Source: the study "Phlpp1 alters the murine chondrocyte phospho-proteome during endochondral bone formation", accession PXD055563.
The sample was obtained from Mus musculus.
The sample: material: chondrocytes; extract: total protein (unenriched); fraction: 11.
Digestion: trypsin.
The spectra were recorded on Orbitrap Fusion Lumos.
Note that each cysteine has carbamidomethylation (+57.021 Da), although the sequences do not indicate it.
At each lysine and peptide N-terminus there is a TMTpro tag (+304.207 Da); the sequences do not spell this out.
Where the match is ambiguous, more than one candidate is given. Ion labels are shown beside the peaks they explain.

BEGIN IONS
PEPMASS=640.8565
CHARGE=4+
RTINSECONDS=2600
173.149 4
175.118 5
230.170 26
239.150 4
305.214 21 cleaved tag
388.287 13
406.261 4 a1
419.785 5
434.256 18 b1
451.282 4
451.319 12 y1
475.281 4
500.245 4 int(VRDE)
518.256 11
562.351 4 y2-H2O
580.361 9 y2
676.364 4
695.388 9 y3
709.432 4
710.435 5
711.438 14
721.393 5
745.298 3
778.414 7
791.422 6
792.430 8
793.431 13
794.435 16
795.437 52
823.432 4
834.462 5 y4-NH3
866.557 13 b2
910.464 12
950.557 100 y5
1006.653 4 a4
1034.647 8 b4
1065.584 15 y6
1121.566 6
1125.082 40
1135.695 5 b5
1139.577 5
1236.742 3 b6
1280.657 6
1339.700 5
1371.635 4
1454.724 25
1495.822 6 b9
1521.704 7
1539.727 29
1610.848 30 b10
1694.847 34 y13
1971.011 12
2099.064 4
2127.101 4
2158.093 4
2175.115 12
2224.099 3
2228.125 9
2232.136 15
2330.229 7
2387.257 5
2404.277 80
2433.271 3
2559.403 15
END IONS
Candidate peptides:
  EKPATTGSDDVRDEK | 99%
Modified residues: only the fixed ones
Chemical formula: C90[13C]21H185N23[15N]6O38
Theoretical neutral mass: 2559.3962 Da
Precursor mass error: +0.3 ppm
Matched intensity: 37%
Cleavages seen: 10 of 14
Protein's organism: Mus musculus
Neutral mass: 2559.397 Da